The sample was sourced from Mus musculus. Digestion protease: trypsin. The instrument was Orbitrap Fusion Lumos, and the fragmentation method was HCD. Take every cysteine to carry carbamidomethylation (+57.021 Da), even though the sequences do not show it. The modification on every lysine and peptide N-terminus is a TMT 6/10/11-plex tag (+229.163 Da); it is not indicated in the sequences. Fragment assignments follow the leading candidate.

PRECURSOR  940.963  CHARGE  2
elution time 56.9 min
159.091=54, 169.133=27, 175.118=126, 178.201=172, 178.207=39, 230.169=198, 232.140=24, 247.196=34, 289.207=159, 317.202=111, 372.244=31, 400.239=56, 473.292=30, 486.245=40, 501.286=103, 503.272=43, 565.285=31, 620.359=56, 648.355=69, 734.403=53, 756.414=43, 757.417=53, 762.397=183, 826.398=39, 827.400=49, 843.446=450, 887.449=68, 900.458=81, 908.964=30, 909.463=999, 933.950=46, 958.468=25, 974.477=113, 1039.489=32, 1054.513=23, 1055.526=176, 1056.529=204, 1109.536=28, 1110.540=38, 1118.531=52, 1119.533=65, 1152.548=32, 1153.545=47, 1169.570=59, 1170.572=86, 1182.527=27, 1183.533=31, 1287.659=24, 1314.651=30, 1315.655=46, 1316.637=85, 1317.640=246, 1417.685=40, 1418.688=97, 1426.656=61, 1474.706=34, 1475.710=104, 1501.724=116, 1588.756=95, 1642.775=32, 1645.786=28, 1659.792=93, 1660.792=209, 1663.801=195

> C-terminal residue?
Arginine, symbol R.

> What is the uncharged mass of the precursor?
1879.911 Da, where the mass equals 2 times (m/z − 1.00728).

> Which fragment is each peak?
159.091 imm. W
175.118 y1+
230.169 cleaved tag
289.207 a1+
317.202 b1+
400.239 b2-CH4SO+
486.245 y4-NH3+
501.286 b3-CH4SO+
503.272 y4+
565.285 b3+
648.355 b4-CH4SO+
756.414 y7+
762.397 b5-CH4SO+
826.398 b5+
843.446 y8+
908.964 prec-CH4SO++
958.468 y9+
974.477 b7-CH4SO+
1055.526 y10+
1056.529 y10+ isotope
1118.531 b9-CH4SO+
1119.533 b9-CH4SO+ isotope
1152.548 y11-NH3+
1169.570 y11+
1182.527 b9+
1183.533 b9+ isotope
1314.651 b11-CH4SO+
1315.655 b11-CH4SO+ isotope
1316.637 y12+
1417.685 y13+

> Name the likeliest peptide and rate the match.
SM(+15.99)TFNPDSGPVWAAR
Certainty: firm
Other possibilities: none

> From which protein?
Cytochrome P450 1A2 (Cyp1a2, P00186), residues 121 to 135; the same sequence is also encoded elsewhere (other genes: 1).